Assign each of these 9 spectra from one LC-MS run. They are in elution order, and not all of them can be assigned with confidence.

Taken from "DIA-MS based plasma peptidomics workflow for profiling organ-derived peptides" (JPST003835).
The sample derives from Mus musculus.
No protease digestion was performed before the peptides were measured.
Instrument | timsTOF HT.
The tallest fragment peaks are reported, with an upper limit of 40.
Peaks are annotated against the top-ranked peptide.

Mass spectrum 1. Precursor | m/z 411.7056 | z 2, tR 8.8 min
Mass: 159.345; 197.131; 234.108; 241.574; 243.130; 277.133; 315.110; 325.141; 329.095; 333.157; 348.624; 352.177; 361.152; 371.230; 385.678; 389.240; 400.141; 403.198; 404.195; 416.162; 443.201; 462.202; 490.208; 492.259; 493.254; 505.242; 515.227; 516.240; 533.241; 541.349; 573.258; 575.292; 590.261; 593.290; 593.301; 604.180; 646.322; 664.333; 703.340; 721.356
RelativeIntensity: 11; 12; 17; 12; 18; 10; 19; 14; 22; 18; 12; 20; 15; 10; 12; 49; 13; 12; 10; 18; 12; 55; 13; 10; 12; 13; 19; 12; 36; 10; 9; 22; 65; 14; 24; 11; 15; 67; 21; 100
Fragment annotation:
ion	m/z
y3	389.240
y5	593.301
y6	664.333
y7	721.356
y2-H2O	243.130
y3-H2O	371.230
y5-H2O	575.292
y6-H2O	646.322
y7-H2O	703.340
y7-H2O++	352.177
b5-H2O	416.162
precursor-NH3++	403.198
int. TCK	333.157
int. CKE	361.152
int. ATCK	404.195
int. TCKE	462.202
Proposed sequence: TGATCKEL (95%)
Share of listed intensity explained: 55%; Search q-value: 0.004

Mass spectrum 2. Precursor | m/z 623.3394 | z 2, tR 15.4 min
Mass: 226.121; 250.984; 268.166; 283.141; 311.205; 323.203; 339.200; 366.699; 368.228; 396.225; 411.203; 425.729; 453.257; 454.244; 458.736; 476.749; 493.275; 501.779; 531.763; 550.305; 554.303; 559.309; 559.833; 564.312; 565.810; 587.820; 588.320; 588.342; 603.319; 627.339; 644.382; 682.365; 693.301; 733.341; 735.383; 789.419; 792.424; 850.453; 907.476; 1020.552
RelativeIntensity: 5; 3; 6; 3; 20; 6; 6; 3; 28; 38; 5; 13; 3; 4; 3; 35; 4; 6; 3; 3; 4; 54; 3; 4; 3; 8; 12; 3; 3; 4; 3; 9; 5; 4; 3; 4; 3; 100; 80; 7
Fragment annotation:
ion	m/z
y6	554.303
y8	682.365
y10	850.453
y10++	425.729
y11	907.476
y11++	454.244
y12	1020.552
y13++	559.309
y14++	587.820
b3	226.121
b4	339.200
b5	396.225
b6	493.275
b7	564.312
b11++	453.257
b12++	501.779
b14++	565.810
b8-H2O	603.319
a4	311.205
a5	368.228
int. GPI	268.166
int. GPAG	283.141
Proposed sequence: AGPIGPAGARGPAGP (99%)
Share of listed intensity explained: 80%; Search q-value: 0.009

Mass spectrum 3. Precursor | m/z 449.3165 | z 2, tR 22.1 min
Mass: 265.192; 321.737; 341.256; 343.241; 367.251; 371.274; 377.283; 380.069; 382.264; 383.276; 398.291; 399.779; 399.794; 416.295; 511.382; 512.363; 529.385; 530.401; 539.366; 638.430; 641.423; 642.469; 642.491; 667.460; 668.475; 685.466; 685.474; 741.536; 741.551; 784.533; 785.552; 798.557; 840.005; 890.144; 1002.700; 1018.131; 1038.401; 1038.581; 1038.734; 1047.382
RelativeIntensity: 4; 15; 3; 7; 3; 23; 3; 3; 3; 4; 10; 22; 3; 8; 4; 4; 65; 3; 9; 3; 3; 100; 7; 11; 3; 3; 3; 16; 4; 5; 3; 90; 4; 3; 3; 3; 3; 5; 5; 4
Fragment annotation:
ion	m/z
y3	416.295
y4	529.385
y4++	265.192
y5	642.469
y5++	321.737
y6	741.536
y6++	371.274
y7	798.557
y7++	399.779
b6	638.430
y4-NH3	512.363
int. LLR	383.276
Proposed sequence: VGVLLRKL (95%)
Share of listed intensity explained: 75%; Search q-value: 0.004

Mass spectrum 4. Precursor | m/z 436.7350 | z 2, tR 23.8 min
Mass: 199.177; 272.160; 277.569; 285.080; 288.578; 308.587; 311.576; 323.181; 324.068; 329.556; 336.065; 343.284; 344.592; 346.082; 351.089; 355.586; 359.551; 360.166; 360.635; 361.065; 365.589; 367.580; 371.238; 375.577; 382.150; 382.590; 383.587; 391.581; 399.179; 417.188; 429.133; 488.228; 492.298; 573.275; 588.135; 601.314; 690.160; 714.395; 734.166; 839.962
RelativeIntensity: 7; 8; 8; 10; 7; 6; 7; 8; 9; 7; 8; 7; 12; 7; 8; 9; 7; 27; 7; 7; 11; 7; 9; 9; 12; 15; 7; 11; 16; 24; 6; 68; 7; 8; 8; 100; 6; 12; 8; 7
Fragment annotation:
ion	m/z
y3	360.166
y4	417.188
y5	488.228
y6	601.314
y7	714.395
b3	272.160
y4-H2O	399.179
Proposed sequence: ASLLAGHGF (50%) / TGLIAGHGF (40%)
More than one peptide fits the precursor and some of the fragments.

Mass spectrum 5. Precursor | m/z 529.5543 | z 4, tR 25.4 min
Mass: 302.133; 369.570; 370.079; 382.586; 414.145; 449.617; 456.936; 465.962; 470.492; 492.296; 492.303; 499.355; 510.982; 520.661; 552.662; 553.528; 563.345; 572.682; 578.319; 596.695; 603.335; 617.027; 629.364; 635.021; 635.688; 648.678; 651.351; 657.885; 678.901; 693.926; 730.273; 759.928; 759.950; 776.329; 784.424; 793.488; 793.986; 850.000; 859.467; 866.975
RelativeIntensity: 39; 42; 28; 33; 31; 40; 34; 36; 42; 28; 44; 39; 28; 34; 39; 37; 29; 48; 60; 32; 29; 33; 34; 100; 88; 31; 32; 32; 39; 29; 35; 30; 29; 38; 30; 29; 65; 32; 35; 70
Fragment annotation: none
Proposed sequence: unknown

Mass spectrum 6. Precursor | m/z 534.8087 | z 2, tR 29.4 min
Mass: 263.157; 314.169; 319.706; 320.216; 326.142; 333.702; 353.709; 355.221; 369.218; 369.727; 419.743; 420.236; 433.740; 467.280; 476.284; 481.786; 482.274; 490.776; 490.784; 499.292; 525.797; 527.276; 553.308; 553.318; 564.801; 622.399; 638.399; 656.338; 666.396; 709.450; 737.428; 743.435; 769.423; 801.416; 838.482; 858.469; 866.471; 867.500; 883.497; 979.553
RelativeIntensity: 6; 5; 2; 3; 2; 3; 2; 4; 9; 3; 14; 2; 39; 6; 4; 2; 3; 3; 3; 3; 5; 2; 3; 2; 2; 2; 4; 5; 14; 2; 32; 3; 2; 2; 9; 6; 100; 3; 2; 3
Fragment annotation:
ion	m/z
y7	743.435
y8	858.469
b4	482.274
b5	553.308
b6	666.396
b6++	333.702
b7	737.428
b7++	369.218
b8	866.471
b8++	433.740
b9	979.553
y3-H2O	314.169
a6	638.399
a8	838.482
precursor-H2O++	525.797
Proposed sequence: PLDRALAELA (98%)
Share of listed intensity explained: 74%; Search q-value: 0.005

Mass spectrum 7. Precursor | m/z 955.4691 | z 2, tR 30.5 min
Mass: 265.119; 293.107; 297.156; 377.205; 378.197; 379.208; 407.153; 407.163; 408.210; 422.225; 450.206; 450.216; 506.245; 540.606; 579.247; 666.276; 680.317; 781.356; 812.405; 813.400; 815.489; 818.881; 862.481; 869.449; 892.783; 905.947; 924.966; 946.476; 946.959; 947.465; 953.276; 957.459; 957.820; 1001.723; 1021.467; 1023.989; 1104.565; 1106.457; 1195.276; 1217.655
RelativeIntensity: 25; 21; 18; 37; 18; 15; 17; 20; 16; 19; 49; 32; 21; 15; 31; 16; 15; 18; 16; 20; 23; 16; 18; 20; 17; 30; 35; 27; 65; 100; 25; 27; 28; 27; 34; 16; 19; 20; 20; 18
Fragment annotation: none
Proposed sequence: unknown

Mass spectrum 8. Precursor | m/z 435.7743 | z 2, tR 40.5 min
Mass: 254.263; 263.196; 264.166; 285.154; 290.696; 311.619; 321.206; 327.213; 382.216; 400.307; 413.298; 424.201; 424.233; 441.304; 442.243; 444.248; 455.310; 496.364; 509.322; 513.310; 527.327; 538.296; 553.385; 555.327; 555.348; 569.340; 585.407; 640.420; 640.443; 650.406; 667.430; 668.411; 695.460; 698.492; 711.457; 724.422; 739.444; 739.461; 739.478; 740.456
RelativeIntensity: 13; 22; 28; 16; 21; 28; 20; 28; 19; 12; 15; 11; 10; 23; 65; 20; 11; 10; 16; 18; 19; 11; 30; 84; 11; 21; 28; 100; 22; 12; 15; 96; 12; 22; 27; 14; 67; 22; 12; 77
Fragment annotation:
ion	m/z
y5	585.407
y6	698.492
b4	442.243
b5	555.327
b6	668.411
b7	739.444
b4-H2O	424.233
b5-NH3	538.296
b6-H2O	650.406
a5	527.327
a7	711.457
int. GLR	327.213
int. LRLI	496.364
Proposed sequence: DGLRLIAL (98%)
Share of listed intensity explained: 43%; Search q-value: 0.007

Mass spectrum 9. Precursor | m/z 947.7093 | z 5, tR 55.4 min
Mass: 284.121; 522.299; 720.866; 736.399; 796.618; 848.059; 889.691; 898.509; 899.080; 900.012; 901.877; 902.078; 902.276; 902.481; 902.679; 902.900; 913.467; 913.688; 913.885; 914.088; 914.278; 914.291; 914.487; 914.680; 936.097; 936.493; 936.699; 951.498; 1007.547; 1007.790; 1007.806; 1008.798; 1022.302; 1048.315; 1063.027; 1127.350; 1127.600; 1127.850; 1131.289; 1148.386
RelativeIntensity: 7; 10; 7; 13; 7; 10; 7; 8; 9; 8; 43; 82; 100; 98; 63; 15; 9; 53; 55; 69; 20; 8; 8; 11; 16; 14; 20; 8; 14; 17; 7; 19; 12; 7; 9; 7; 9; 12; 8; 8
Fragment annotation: none
Proposed sequence: no peptide assigned